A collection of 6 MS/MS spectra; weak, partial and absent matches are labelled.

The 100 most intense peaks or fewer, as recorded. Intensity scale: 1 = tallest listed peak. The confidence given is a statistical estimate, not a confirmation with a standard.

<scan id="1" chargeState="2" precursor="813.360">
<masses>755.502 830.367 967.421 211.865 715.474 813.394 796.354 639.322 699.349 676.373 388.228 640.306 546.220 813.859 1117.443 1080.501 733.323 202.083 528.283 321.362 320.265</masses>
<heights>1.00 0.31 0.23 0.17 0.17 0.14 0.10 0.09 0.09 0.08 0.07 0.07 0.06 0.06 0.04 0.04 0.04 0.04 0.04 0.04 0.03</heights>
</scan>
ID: NSDQTIHPN[Deamidated]DDVNR (high)
Calculated mass: 1624.7077 Da | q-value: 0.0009 | Organism: Bacillus subtilis
Annotation: y7 (830.367), y8 (967.421), b7 (796.354), y3 (388.228), b5 (546.220), y9 (1080.501), y6 (733.323), b2 (202.083)

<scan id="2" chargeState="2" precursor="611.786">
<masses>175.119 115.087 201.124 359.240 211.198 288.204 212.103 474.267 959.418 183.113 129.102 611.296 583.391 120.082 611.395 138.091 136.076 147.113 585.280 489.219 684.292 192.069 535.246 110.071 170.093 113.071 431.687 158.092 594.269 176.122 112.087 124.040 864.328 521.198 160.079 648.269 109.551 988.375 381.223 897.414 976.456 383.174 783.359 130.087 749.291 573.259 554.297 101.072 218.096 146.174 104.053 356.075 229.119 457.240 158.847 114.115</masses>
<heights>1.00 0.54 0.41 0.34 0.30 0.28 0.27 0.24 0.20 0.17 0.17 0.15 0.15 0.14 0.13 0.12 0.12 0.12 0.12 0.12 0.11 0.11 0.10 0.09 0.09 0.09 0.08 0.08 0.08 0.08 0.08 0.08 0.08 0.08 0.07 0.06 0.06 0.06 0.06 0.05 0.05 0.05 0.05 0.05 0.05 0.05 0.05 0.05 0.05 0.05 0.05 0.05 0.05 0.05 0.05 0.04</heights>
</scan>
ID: DIPNVGEDALR with an aluminium ion in place of three protons (+23.958 Da); the site is not settled (high)
Organism: Bacillus subtilis
Annotation: y1 (175.119), a2 (201.124), y3 (359.240), y2 (288.204), int PN (212.103), y4 (474.267), y9-NH3 2+ (489.219), y6 (684.292), y1-NH3 (158.092), y1 isotope (176.122), imm. R-NH3 (112.087), b8 (864.328), int PNVGE[Cation:Al] (521.198), y8 (897.414), y9-H2O (976.456), y7-H2O 2+ (383.174), y7 (783.359), b2 (229.119), y4-NH3 (457.240)

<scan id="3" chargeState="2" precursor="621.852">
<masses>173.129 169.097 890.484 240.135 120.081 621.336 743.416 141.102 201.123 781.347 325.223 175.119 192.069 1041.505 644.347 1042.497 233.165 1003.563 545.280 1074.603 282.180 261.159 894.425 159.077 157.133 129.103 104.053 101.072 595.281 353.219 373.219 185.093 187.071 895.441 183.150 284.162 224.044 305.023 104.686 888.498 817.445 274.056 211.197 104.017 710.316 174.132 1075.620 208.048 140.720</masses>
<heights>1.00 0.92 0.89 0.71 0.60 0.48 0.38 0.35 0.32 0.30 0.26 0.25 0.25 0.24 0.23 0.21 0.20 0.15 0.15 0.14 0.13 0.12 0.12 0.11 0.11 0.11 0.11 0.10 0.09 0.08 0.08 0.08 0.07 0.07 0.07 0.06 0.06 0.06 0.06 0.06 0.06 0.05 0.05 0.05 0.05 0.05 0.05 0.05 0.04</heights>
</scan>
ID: APAIFVVQNNR[Methyl] (very low)
Annotation: b2 (169.097), y7 (890.484), b3 (240.135), imm. F (120.081), y6 (743.416), a2 (141.102), a4 (325.223), y5 (644.347), int IF-CO (233.165), y8 (1003.563), y4 (545.280), y9 (1074.603), int PAI (282.180), int IF (261.159), imm. Q (101.072), b4 (353.219)

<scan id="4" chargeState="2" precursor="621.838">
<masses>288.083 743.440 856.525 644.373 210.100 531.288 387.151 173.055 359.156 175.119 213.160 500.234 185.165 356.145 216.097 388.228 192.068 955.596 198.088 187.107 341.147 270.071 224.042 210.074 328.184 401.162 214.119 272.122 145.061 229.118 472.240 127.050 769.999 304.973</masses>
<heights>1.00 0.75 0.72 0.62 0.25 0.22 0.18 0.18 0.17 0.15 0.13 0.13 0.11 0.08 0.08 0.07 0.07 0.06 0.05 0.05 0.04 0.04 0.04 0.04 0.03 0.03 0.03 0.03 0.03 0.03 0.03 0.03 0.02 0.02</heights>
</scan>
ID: DGDVLVLE[Methyl]NVR (high)
Calculated mass: 1241.6616 Da | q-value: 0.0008 | Organism: Bacillus subtilis
Annotation: b3 (288.083), y6 (743.440), y7 (856.525), y5 (644.373), y4 (531.288), b4 (387.151), b2 (173.055), a4 (359.156), y1 (175.119), int VL (213.160), b5 (500.234), int VL-CO (185.165), y3 (388.228), y8 (955.596), b3-H2O (270.071), int DVL (328.184), int NV (214.119), int GDV (272.122), a2 (145.061), a5 (472.240)

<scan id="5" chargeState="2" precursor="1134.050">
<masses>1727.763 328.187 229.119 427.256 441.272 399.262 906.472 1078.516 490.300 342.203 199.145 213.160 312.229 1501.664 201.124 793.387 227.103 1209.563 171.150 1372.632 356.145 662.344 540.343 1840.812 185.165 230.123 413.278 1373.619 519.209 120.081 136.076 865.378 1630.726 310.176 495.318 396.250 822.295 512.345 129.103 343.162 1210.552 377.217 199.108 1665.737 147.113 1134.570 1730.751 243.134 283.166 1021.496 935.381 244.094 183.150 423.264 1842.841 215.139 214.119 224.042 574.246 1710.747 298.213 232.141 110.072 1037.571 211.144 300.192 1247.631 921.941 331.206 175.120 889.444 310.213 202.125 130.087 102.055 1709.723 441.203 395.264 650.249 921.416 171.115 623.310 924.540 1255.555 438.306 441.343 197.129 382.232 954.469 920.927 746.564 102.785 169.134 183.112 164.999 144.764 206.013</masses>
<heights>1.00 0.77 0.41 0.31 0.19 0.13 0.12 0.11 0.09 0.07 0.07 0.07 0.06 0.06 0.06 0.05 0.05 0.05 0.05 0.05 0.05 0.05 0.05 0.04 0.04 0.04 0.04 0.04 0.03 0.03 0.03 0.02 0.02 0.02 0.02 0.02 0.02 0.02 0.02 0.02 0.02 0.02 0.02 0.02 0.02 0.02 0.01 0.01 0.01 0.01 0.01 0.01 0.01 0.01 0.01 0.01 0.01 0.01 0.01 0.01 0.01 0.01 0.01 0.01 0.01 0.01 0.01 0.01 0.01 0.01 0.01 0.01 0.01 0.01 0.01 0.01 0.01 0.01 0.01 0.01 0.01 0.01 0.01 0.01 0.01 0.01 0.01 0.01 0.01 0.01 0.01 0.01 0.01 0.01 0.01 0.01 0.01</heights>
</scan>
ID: VEVVIPEEYMGDIMGDITSR[Methyl] (high)
Calculated mass: 2266.0861 Da | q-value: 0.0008 | Organism: Bacillus subtilis
Annotation: y15 (1727.763), b3 (328.187), b2 (229.119), b4 (427.256), int EVVI (441.272), a4 (399.262), y8 (906.472), y10 (1078.516), y4 (490.300), int VV (199.145), int VI (213.160), int VVI (312.229), y13 (1501.664), a2 (201.124), y7 (793.387), int PE (227.103), y11 (1209.563), int VV-CO (171.150), y12 (1372.632), int PEE (356.145), y6 (662.344), b5 (540.343), int VI-CO (185.165), b2 isotope (230.123), int PEEY (519.209), imm. Y (136.076), y14 (1630.726), b3-H2O (310.176), a5 (512.345), y3 (377.217), int PE-CO (199.108), y9 (1021.496), int IP-CO (183.150), int IT (215.139), y15-NH3 (1710.747), int IP (211.144), a3 (300.192), y8-NH3 (889.444), int VIP (310.213), a2 isotope (202.125), imm. E (102.055), y15-H2O (1709.723), int PEEYM (650.249), int IT-H2O (197.129), y16 2+ (920.927)

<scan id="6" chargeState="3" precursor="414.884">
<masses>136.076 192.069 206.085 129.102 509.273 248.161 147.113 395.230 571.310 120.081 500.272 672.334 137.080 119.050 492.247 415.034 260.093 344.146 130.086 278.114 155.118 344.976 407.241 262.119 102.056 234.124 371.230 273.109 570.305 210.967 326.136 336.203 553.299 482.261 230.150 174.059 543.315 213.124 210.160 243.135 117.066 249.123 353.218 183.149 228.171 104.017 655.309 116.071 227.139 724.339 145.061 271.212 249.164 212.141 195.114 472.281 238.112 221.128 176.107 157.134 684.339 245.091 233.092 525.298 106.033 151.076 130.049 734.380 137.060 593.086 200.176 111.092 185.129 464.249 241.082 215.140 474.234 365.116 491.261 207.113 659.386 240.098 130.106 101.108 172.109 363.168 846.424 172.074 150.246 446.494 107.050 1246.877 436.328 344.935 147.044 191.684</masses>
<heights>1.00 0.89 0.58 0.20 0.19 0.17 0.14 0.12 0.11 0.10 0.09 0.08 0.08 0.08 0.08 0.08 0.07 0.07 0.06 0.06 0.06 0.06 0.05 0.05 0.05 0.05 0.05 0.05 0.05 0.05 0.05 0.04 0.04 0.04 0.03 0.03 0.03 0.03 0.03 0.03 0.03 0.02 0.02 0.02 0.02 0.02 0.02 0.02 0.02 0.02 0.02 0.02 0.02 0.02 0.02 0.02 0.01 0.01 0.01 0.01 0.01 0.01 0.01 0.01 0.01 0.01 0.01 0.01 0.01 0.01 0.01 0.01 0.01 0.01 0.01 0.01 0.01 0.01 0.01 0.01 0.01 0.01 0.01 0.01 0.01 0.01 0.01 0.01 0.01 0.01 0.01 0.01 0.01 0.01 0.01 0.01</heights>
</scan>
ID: KVE[Methyl]EAYNFTK (high)
Calculated mass: 1241.6292 Da | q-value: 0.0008 | Organism: Bacillus subtilis
Annotation: imm. Y (136.076), y1-H2O (129.102), y4 (509.273), y2 (248.161), y1 (147.113), y3 (395.230), b5 (571.310), imm. F (120.081), b4 (500.272), y5 (672.334), imm. Y isotope (137.080), y4-NH3 (492.247), int E[Methyl]EA (344.146), y1-NH3 (130.086), int YN (278.114), int NF (262.119), imm. E (102.056), int NF-CO (234.124), b3 (371.230), int E[Methyl]E (273.109), int E[Methyl]EA-H2O (326.136), b5-H2O (553.299), b4-H2O (482.261), y2-H2O (230.150), a5 (543.315), b2-H2O (210.160), int VE[Methyl] (243.135), int FT (249.123), b3-H2O (353.218), b2 (228.171), y5-NH3 (655.309), y2-NH3 2+ (116.071), y2 isotope (249.164), int FT-CO (221.128), b6 (734.380), a2 (200.176), int VE[Methyl]-CO (215.140), y4-H2O (491.261), y1-H2O isotope (130.106), a1 (101.108), int NFT (363.168)

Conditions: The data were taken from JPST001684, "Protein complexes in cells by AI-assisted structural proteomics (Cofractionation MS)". The sample under study is from Bacillus subtilis subsp. subtilis str. 168. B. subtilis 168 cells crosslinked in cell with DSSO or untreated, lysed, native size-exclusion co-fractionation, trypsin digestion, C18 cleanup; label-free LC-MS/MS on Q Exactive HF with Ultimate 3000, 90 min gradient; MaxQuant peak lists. Proteins were cut into peptides with trypsin.